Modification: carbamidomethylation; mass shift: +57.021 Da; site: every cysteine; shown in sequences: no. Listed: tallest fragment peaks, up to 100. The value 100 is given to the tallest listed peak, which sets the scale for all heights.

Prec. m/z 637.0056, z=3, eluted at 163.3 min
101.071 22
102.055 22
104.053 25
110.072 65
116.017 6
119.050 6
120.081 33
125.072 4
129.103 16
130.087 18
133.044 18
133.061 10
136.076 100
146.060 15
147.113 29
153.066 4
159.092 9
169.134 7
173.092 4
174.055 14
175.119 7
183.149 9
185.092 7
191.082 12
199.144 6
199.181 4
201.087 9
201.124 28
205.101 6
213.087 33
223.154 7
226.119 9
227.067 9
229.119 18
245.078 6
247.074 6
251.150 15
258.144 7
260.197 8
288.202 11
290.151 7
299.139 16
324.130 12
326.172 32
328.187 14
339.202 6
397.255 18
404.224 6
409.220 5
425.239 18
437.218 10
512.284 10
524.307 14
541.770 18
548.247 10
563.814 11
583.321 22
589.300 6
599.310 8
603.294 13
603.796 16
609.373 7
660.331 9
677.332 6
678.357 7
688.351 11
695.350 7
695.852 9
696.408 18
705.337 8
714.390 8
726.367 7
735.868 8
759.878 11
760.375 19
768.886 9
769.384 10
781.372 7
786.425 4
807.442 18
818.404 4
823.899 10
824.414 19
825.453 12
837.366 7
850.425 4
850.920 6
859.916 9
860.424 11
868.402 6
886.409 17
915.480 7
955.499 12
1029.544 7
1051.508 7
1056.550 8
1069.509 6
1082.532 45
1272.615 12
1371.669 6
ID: IPDIVVW[+3.9949]PVCHEDVVK (high)
Formula: C87H137N21O25S | Theoretical neutral mass: 1907.9815 Da | Share of listed intensity explained: 30% | Backbone bonds with an ion: 9 of 15 | Source protein: Alkylglycerone-phosphate synthase (AGPS, F1P5J7) | Organism: Gallus gallus | Observed mass: 1907.995 Da
Annotation:
imm. E 102.06
imm. H 110.07
y1-H2O 129.10
y1-NH3 130.09
imm. C(cam) 133.04
y1 147.11
imm. W 159.09
a2 183.15
b3 326.17
int. DIV 328.19
int. PDIV 425.24
int. PDIVV 524.31
y9^2 541.77
y15^3 599.31
y11-H2O^2 677.33
y6 726.37
y12^2 735.87
y7-H2O 868.40
y7 886.41
y9 1082.53
y10 1272.62
y11 1371.67

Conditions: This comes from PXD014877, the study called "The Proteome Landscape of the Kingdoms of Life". Peptides were produced with trypsin as the protease. The instrument in this experiment was Q Exactive; ions were fragmented by HCD.